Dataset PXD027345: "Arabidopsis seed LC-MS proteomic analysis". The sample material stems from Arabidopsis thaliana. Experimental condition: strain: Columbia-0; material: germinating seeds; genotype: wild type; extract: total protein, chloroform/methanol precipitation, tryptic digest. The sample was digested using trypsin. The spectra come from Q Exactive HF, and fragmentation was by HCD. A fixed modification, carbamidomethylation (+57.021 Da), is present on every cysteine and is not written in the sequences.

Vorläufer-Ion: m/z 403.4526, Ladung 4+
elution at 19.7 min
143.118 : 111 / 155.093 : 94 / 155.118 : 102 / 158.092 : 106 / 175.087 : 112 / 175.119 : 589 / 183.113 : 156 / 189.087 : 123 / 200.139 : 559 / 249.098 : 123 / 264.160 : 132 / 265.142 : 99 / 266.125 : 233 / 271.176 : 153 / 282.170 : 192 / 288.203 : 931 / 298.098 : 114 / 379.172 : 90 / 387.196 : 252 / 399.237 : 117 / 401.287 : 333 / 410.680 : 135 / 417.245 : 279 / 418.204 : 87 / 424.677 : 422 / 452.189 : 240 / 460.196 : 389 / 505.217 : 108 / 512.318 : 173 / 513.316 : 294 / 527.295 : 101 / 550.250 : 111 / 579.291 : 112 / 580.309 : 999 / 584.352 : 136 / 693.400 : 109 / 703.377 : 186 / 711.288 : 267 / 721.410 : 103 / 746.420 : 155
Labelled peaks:
mz,ion
158.092,y(1)-NH3
175.119,y(1)
249.098,b(2)-NH3
266.125,b(2)
271.176,y(2)-NH3
288.203,y(2)
298.098,internal CH
401.287,y(3)
424.677,b(7)^2
452.189,b(4)
460.196,b(8)^2
512.318,y(4)-NH3
580.309,y(9)^2
711.288,b(6)
746.420,y(6)-NH3
Possible peptides:
- HQADVCHAYQILR, probability 99%
Explained intensity: 57%; Source protein: Vacuolar-processing enzyme beta-isozyme (bVPE, Q39044); Location: 67-79; Precursor neutral mass: 1609.781 Da